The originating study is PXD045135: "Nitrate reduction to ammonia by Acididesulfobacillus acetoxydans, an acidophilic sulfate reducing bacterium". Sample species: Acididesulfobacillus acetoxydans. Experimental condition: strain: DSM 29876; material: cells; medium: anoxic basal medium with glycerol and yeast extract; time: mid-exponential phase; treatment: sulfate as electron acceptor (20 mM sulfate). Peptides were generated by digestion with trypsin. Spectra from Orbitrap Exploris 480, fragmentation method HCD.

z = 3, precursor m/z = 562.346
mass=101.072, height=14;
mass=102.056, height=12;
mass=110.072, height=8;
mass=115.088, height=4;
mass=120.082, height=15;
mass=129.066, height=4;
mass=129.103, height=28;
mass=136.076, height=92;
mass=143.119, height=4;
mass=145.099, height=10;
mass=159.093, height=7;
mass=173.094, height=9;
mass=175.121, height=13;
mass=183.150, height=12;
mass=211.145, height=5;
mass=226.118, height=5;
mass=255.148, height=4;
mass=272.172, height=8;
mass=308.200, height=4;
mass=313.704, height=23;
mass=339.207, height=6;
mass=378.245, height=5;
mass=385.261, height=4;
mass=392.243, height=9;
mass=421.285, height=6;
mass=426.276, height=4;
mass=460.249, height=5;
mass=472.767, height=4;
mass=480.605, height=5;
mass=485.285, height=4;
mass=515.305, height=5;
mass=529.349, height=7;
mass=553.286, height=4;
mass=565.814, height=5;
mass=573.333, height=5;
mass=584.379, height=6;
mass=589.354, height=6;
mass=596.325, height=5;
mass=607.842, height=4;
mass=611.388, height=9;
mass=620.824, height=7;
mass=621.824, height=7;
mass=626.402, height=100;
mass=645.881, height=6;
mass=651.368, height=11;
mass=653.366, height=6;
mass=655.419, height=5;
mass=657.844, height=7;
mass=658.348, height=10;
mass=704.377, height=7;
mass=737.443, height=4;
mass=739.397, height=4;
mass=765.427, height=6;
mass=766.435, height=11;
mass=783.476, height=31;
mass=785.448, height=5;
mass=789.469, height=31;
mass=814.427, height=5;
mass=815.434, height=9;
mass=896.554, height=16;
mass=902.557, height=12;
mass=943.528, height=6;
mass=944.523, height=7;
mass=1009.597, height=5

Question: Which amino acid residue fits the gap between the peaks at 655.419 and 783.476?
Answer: The step is 128.057; glutamine (Q) has residue mass 128.059 and matches it.

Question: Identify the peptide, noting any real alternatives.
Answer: TAGKILAQIYPQLLR
Probability correct: 0.99

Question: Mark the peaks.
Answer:
ion	m/z
immonium Q	101.072
int AG	129.066
immonium Y	136.076
a2	145.099
b2	173.094
y1	175.121
int PQ	226.118
y5 2+	313.704
int PQL	339.207
b8 2+	392.243
int ILAQ	426.276
y4	529.349
b6	584.379
y5	626.402
b7	655.419
b8	783.476
y6	789.469
b9	896.554
y7	902.557

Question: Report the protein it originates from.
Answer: Dipicolinic acid synthetase, A subunit (DEACI_0973, A0A8S0WQB5), residues 279 to 293.

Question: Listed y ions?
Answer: y1, y4, y5, y6 and y7.

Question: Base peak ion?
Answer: That peak, m/z 626.402, is y5: the last 5 residues (PQLLR), charge 1+.